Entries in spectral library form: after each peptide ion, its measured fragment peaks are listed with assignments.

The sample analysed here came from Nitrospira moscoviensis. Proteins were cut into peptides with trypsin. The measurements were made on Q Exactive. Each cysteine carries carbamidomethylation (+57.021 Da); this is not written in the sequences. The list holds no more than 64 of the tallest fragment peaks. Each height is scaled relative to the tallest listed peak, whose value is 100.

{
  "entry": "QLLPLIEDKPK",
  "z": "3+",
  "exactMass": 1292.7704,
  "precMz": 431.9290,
  "mass": [98.984, 101.071, 102.055, 104.053, 110.071, 111.116, 117.587, 120.080, 129.093, 129.102, 130.086, 133.085, 136.075, 143.117, 147.112, 158.092, 167.054, 168.053, 173.128, 175.118, 183.148, 197.127, 208.952, 211.143, 214.153, 221.127, 224.138, 226.118, 226.152, 242.149, 244.091, 244.128, 244.164, 248.032, 260.197, 324.227, 337.150, 337.221, 339.200, 344.975, 355.232, 357.174, 358.204, 359.029, 361.024, 372.257, 373.168, 389.486, 403.172, 447.215, 470.274, 474.209, 487.277, 503.277, 519.362, 547.356, 598.315, 599.326, 616.356, 617.324, 729.412, 763.429, 795.453, 842.483],
  "RelativeIntensity": [53, 26, 15, 8, 10, 20, 10, 38, 10, 100, 15, 19, 34, 9, 25, 8, 12, 7, 8, 15, 48, 18, 15, 32, 17, 62, 20, 12, 23, 14, 10, 17, 49, 11, 9, 10, 8, 43, 7, 21, 20, 16, 8, 9, 49, 19, 11, 7, 17, 11, 10, 14, 12, 11, 10, 24, 18, 7, 39, 9, 34, 7, 7, 11],
  "assignment": ["", "a1", "imm. E", "", "", "", "", "", "", "y1-H2O", "y1-NH3", "", "", "", "y1", "", "", "", "", "", "", "", "", "", "a2", "", "b2-H2O", "", "y2-H2O", "b2", "", "", "y2", "", "", "internal LLP", "", "b3-H2O", "", "", "b3", "", "", "", "", "y3", "internal EDK", "", "", "", "y8^2", "", "y4", "", "", "b5-H2O", "y5-H2O", "", "", "", "y6", "", "", "y7"]
}
Conf.: confident, 99%

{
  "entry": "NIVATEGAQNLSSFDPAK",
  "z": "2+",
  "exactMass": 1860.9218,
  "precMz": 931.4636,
  "mass": [129.101, 130.085, 138.091, 141.101, 147.112, 155.117, 169.095, 171.111, 183.111, 200.138, 213.085, 218.148, 228.133, 231.096, 243.107, 254.148, 268.164, 272.159, 284.122, 297.191, 299.204, 309.189, 311.172, 315.164, 315.201, 327.201, 329.177, 339.165, 383.190, 398.239, 426.202, 430.228, 440.213, 467.226, 470.398, 481.280, 484.252, 577.295, 595.284, 610.318, 664.330, 665.323, 685.343, 714.337, 724.335, 751.356, 785.382, 793.350, 864.440, 920.397, 978.481, 1089.518, 1106.545, 1177.576, 1217.575, 1234.599, 1345.622, 1363.626, 1364.651, 1464.686, 1518.711, 1535.744, 1536.733, 1634.789],
  "RelativeIntensity": [6, 3, 2, 6, 9, 8, 4, 5, 8, 100, 3, 3, 74, 3, 3, 4, 3, 3, 3, 2, 2, 2, 2, 2, 40, 38, 2, 4, 3, 7, 2, 9, 3, 3, 2, 3, 3, 7, 2, 3, 8, 4, 2, 2, 2, 16, 3, 2, 7, 2, 10, 6, 7, 3, 2, 17, 3, 8, 4, 7, 2, 9, 10, 4],
  "assignment": ["y1-H2O", "y1-NH3", "", "internal PA-CO", "y1", "", "internal PA", "internal VA", "", "a2", "internal DP", "y2", "b2", "internal TE", "internal QN", "internal VAT-H2O", "", "internal VAT", "internal DPA", "y3-H2O", "a3", "b3-H2O", "", "internal NLS", "y3", "b3", "", "", "", "b4", "", "y4", "", "", "", "b5-H2O", "", "y5", "", "b6-H2O", "y6", "", "b7", "", "y14-NH3^2", "y7", "", "", "y8", "", "y9", "y10-NH3", "y10", "y11", "y12-NH3", "y12", "y13-H2O", "y13", "", "y14", "y15-NH3", "y15", "", "y16"]
}
Conf.: confident, 99%

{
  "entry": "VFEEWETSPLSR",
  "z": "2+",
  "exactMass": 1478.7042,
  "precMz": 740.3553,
  "mass": [106.070, 110.727, 120.080, 129.102, 132.453, 158.093, 159.091, 167.055, 169.134, 175.118, 213.086, 217.133, 219.148, 221.606, 222.776, 225.170, 231.097, 241.081, 247.143, 249.121, 259.091, 277.115, 288.201, 299.060, 301.024, 316.128, 359.027, 376.183, 406.158, 445.170, 455.259, 470.353, 472.284, 505.225, 545.299, 559.317, 660.367, 702.916, 732.882, 771.389, 789.404, 830.423, 878.373, 937.505, 975.481, 1086.508, 1104.508, 1137.541, 1233.573, 1234.541],
  "RelativeIntensity": [6, 5, 98, 9, 6, 8, 22, 7, 7, 22, 8, 6, 100, 7, 6, 8, 8, 7, 64, 10, 13, 31, 11, 25, 8, 10, 18, 21, 17, 7, 8, 8, 33, 12, 13, 28, 68, 7, 12, 11, 67, 11, 12, 9, 72, 14, 26, 7, 33, 18],
  "assignment": ["", "", "imm. F", "", "", "y1-NH3", "imm. W", "", "", "y1", "internal ET-H2O", "", "a2", "", "", "", "internal ET", "internal EE-H2O", "b2", "internal FE-CO", "internal EE", "internal FE", "", "", "", "internal EW", "", "b3", "internal FEE", "internal EEW", "y4-NH3", "", "y4", "b4", "", "y5", "y6", "", "", "y7-H2O", "y7", "", "", "", "y8", "y9-H2O", "", "", "y10", ""]
}
Conf.: confident, 99%

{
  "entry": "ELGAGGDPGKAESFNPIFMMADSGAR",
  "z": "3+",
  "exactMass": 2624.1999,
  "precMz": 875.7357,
  "mass": [183.148, 197.128, 207.112, 211.143, 215.138, 225.122, 230.076, 243.132, 251.119, 254.148, 262.117, 282.144, 283.175, 300.153, 301.113, 303.176, 308.157, 325.185, 336.202, 353.180, 354.216, 358.134, 358.210, 371.191, 373.181, 390.207, 410.202, 467.222, 483.254, 505.234, 570.286, 576.271, 582.249, 598.280, 600.257, 699.345, 707.311, 715.831, 717.353, 764.352, 772.434, 813.389, 814.372, 831.395, 838.349, 928.440, 946.422, 985.417, 1013.473, 1041.532, 1060.462, 1082.511, 1098.501, 1188.523, 1195.553, 1309.594, 1412.633, 1413.627, 1430.646, 1456.671, 1543.710, 1544.683, 1672.750, 1743.782],
  "RelativeIntensity": [33, 10, 3, 13, 34, 18, 5, 7, 4, 9, 4, 9, 19, 8, 5, 4, 3, 13, 4, 14, 5, 12, 8, 3, 3, 54, 7, 4, 8, 11, 9, 25, 6, 4, 6, 3, 38, 3, 12, 3, 4, 3, 5, 30, 47, 6, 3, 100, 7, 3, 5, 3, 15, 5, 49, 8, 5, 7, 8, 3, 4, 3, 3, 4],
  "assignment": ["internal PI-CO", "", "", "internal PI", "a2", "b2-H2O", "internal GGD", "b2", "", "", "internal FN", "b3-H2O", "internal PGK", "b3", "internal AGGD", "y3", "", "internal NPI", "", "b4-H2O", "", "", "internal PIF", "b4", "y4-NH3", "y4", "b5-H2O", "b6-H2O", "internal PGKAE", "y5", "internal PGKAES", "y6", "b7-H2O", "y11^2", "b7", "", "y7", "b15^2", "", "b16^2", "", "", "", "", "y8", "", "", "y9", "y19^2", "", "", "b12", "y10", "", "y11", "y12", "b15-H2O", "b15-NH3", "b15", "y13", "", "", "y15", "y16"]
}
Conf.: confident, 99%